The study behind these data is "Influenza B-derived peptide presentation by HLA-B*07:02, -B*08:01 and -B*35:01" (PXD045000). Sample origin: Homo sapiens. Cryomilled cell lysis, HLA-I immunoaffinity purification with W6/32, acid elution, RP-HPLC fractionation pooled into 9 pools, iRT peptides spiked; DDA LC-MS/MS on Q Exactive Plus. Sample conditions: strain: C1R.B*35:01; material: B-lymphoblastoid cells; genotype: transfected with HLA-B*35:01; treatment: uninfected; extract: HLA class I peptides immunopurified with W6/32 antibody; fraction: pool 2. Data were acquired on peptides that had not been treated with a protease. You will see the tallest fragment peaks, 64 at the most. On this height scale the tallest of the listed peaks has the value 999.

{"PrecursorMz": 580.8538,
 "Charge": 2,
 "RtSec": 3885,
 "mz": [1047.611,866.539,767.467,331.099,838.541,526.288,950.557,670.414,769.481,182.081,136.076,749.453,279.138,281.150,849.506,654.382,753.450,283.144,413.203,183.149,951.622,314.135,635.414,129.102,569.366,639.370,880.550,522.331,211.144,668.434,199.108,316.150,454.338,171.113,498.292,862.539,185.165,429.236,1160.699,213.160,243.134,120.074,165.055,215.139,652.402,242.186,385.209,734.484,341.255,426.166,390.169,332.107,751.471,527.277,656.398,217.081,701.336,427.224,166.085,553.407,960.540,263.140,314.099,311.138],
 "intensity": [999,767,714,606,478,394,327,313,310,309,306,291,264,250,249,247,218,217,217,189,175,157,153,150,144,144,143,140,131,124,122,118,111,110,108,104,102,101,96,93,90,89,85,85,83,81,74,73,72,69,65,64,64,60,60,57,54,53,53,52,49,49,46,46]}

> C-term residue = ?
Tyrosine, i.e. Y.

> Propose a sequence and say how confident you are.
IPTDVLKIVY
Certainty: 99%

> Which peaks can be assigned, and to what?
Imm-Y 136.076, internal PT-CO 171.113, y1 182.081, a2 183.149, internal VL-CO 185.165, internal PT 199.108, b2 211.144, internal VL 213.160, internal TD 217.081, internal LK 242.186, y2-H2O 263.140, y2 281.150, internal PTD 314.135, internal TDV 316.150, internal VLK 341.255, internal PTDV 413.203, b4 427.224, internal TDVL 429.236, internal VLKI 454.338, a5 498.292, y4 522.331, b5 526.288, y5 635.414, b6 639.370, internal PTDVLK 654.382, y6 734.484, b7-H2O 749.453, b7 767.467, y7 849.506, b8-H2O 862.539, b8 880.550, y8 950.557, y9 1047.611, precursor 1160.699

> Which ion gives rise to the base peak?
That peak, m/z 1047.611, is y9: the last 9 residues (PTDVLKIVY), charge 1+.

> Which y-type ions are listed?
y1, y2, y4, y5, y6, y7, y8 and y9.

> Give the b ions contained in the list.
b2, b4, b5, b6, b7 and b8.

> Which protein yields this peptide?
Endoplasmic reticulum aminopeptidase 2 (ERAP2, Q6P179), residues 786 to 795.